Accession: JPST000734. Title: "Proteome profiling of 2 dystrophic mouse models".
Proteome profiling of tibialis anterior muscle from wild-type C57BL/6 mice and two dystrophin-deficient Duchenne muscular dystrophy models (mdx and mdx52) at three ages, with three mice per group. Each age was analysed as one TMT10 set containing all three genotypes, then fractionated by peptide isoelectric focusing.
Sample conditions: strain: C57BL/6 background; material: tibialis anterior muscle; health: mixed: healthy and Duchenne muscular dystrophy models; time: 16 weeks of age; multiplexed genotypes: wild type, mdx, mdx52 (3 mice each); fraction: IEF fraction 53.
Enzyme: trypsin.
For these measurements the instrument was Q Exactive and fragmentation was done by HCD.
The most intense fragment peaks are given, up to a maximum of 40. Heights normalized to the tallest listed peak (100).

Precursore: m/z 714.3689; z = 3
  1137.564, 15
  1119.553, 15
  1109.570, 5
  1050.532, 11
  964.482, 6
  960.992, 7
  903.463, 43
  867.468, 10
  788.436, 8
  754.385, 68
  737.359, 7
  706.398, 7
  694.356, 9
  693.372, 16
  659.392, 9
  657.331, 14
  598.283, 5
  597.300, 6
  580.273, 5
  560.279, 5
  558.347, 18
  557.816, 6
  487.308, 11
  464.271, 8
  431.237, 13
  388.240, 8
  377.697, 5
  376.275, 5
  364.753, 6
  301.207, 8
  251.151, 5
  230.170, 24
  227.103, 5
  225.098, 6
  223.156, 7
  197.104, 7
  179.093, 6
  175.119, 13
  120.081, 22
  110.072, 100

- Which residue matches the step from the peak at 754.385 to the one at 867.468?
  A difference of 113.083 is observed; it matches leucine or isoleucine (L/I), residue mass 113.084.

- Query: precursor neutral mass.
  Taking the proton mass 1.00728 off the m/z and then multiplying by 3 gives 2140.085 Da.

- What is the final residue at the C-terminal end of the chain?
  R, arginine.

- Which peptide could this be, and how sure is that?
  (+229.16)-GTVATEDFSHLPPEQQR
Est. probability: 0.99
Alternatives: none close

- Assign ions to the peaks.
  y1: 175.119
y3: 431.237
y4: 560.279
y5: 657.331
y6: 754.385
y6++: 377.697
y7: 867.468
b2: 388.240
b3: 487.308
b4: 558.347
b5: 659.392
b6: 788.436
b7: 903.463
b8: 1050.532
b9: 1137.564
b11++: 694.356
y6-NH3: 737.359
b9-H2O: 1119.553
a9: 1109.570
int. SH-CO: 197.104
int. HL-CO: 223.156
int. SH: 225.098
int. PE: 227.103
int. HL: 251.151
int. PPEQQ: 580.273
Imm-H: 110.072
Imm-F: 120.081
cleaved tag: 230.170

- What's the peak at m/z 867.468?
  m/z 867.468 is due to y7, that is, the last 7 residues (LPPEQQR), charge 1+.

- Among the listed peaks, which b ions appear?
  b2, b3, b4, b5, b6, b7, b8, b9 and b11.